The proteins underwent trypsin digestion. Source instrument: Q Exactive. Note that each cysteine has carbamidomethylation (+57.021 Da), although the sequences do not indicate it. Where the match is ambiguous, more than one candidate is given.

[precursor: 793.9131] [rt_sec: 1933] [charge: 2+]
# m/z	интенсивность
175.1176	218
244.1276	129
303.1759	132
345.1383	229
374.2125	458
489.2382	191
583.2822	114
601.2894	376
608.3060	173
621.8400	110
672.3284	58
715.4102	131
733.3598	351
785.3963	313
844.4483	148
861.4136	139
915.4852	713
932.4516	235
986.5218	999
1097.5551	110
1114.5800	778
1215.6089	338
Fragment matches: 175.1176 y1 +R, 374.2125 y3 +QA, 489.2382 y4 +D, 715.4102 y6 +LI, 844.4483 y7 +E, 915.4852 y8 +A, 986.5218 y9 +A, 1114.5800 y10 +Q, 621.8400 y11++ +K, 345.1383 b4, 601.2894 b6 +KQ, 672.3284 b7 +A, 1097.5551 y10-NH3, 583.2822 b6-H2O, 785.3963 prec-NH3++, 244.1276 DK internal
Proposed peptide: ASADKQAAELIDQAR [firm, 99%]
Modified residues: none; Chemical formula: C65H111N21O25; Calculated monoisotopic mass: 1585.8060 Da; Precursor mass error: +3.6 ppm; Bonds covered: 9 of 14; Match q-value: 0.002; Observed mass: 1585.812 Da; Stretches of unproven order: A1-D4, Q13-A14